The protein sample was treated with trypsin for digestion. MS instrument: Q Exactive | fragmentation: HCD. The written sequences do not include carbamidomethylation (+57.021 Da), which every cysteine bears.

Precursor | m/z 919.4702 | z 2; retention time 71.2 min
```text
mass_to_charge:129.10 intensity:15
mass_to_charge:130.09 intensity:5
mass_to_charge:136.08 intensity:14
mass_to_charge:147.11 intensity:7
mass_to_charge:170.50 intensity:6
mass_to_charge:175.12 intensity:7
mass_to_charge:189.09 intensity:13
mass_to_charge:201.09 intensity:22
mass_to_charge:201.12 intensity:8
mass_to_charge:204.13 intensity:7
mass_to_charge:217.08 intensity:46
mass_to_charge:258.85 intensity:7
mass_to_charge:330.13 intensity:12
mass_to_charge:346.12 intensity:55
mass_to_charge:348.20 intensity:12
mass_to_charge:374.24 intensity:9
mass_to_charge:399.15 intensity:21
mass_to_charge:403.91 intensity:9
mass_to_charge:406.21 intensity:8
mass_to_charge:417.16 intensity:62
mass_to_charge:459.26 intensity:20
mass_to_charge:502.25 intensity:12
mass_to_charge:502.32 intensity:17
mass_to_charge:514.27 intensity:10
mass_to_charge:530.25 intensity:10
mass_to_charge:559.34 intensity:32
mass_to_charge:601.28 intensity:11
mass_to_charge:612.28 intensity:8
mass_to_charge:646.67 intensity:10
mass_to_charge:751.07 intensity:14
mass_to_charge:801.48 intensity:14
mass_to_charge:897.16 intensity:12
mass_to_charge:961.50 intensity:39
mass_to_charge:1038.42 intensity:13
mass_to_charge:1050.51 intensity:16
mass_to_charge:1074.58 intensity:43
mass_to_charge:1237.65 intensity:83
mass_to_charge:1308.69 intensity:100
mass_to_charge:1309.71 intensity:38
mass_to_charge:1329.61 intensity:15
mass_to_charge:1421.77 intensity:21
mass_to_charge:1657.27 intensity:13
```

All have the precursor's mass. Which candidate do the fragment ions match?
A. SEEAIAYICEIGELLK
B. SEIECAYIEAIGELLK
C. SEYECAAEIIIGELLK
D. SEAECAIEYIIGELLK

SEEAIAYICEIGELLK, candidate A.

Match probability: 99%
Annotation: 129.10 (y1-H2O), 130.09 (y1-NH3), 136.08 (imm(Y)), 147.11 (y1), 189.09 (a2), 201.09 (internal EA), 217.08 (b2), 330.13 (internal EEA), 346.12 (b3), 399.15 (b4-H2O), 417.16 (b4), 502.25 (a5), 502.32 (y4), 530.25 (b5), 559.34 (y5), 601.28 (b6), 801.48 (y7), 961.50 (y8), 1074.58 (y9), 1237.65 (y10), 1308.69 (y11), 1421.77 (y12)